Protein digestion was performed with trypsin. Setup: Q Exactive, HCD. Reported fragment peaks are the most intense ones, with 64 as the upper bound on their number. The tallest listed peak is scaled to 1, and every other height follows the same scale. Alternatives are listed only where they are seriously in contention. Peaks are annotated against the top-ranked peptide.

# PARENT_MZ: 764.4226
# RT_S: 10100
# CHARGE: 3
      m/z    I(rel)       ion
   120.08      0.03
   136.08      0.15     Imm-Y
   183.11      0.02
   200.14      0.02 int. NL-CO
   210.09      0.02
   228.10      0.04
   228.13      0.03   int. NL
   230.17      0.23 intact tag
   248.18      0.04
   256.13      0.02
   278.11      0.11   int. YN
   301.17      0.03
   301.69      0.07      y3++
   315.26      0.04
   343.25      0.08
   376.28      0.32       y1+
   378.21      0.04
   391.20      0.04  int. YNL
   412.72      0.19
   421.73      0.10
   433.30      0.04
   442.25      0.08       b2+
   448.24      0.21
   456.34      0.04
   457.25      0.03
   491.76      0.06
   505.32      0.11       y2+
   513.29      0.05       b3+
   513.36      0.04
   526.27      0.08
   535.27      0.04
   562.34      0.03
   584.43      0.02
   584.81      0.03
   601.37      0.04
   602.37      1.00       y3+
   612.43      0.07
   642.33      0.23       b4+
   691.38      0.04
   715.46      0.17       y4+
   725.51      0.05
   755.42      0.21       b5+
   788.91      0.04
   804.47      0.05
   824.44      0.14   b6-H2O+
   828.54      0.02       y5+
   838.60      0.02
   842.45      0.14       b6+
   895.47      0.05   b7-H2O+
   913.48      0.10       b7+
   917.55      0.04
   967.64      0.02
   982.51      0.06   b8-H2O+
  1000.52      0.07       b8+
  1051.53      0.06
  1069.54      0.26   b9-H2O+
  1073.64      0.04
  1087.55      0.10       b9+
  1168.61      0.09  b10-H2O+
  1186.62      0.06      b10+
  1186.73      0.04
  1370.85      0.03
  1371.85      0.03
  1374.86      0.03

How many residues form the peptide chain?
A total of 17 residues.

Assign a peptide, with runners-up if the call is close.
(+229.16)-PDAELSASSVYNLLPEK(+229.16) (prob. 0.99)

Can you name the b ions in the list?
b2, b3, b4, b5, b6, b7, b8, b9 and b10.

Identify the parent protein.
Alpha-2-macroglobulin (A2M, P01023), residues 609 to 625.